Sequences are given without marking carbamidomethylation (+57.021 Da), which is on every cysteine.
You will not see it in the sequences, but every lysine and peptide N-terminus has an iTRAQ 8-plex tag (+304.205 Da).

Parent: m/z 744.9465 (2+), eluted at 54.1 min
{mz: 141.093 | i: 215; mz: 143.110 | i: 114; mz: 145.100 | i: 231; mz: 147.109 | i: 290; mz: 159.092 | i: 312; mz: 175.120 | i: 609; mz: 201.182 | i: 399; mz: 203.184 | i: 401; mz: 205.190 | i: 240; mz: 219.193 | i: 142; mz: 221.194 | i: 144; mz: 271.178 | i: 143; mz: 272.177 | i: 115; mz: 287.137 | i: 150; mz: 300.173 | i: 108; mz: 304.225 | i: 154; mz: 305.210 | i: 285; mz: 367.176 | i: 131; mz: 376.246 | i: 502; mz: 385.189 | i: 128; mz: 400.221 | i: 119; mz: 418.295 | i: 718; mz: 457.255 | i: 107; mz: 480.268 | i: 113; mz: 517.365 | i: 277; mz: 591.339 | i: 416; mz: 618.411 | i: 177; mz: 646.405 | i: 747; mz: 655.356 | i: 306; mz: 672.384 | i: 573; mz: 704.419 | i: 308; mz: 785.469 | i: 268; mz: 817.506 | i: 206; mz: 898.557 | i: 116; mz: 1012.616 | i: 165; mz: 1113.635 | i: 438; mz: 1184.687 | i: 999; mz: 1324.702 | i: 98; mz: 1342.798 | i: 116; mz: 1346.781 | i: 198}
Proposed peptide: ATNILPTWLR
ID confidence: 99%
Mods: only the fixed ones
Molecular formula: C62[13C]7H113N18[15N]O17
Monoisotopic mass: 1487.8767 Da
Precursor error: +1.2 ppm
Intensity explained: 43%
Backbone bonds with an ion: 5 of 9
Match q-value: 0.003
Protein's organism: Capra hircus
Neutral mass: 1487.878 Da
Fragment assignments:
{mz: 141.093 | i: 215 | ion: unassigned; mz: 143.110 | i: 114 | ion: unassigned; mz: 145.100 | i: 231 | ion: unassigned; mz: 147.109 | i: 290 | ion: unassigned; mz: 159.092 | i: 312 | ion: Imm-W; mz: 175.120 | i: 609 | ion: y1; mz: 201.182 | i: 399 | ion: unassigned; mz: 203.184 | i: 401 | ion: unassigned; mz: 205.190 | i: 240 | ion: unassigned; mz: 219.193 | i: 142 | ion: unassigned; mz: 221.194 | i: 144 | ion: unassigned; mz: 271.178 | i: 143 | ion: y2-NH3; mz: 272.177 | i: 115 | ion: unassigned; mz: 287.137 | i: 150 | ion: unassigned; mz: 300.173 | i: 108 | ion: unassigned; mz: 304.225 | i: 154 | ion: unassigned; mz: 305.210 | i: 285 | ion: whole tag; mz: 367.176 | i: 131 | ion: int PTW-H2O; mz: 376.246 | i: 502 | ion: b1; mz: 385.189 | i: 128 | ion: int PTW; mz: 400.221 | i: 119 | ion: unassigned; mz: 418.295 | i: 718 | ion: unassigned; mz: 457.255 | i: 107 | ion: y3-NH3; mz: 480.268 | i: 113 | ion: unassigned; mz: 517.365 | i: 277 | ion: unassigned; mz: 591.339 | i: 416 | ion: b3; mz: 618.411 | i: 177 | ion: unassigned; mz: 646.405 | i: 747 | ion: unassigned; mz: 655.356 | i: 306 | ion: y5-NH3; mz: 672.384 | i: 573 | ion: y5; mz: 704.419 | i: 308 | ion: b4; mz: 785.469 | i: 268 | ion: y6; mz: 817.506 | i: 206 | ion: b5; mz: 898.557 | i: 116 | ion: y7; mz: 1012.616 | i: 165 | ion: unassigned; mz: 1113.635 | i: 438 | ion: y9; mz: 1184.687 | i: 999 | ion: unassigned; mz: 1324.702 | i: 98 | ion: unassigned; mz: 1342.798 | i: 116 | ion: unassigned; mz: 1346.781 | i: 198 | ion: unassigned}

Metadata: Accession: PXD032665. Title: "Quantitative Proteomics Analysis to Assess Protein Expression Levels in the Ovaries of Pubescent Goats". The sample was taken from Capra hircus. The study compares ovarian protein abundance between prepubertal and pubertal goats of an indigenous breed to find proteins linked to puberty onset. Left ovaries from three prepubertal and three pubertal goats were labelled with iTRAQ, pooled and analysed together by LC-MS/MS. Recorded for this sample: strain: Anhui white goat; material: ovary; itraq mix: prepubertal and pubertal ovaries. Protein digestion was performed with trypsin. The experiment used Q Exactive HF as its mass spectrometer.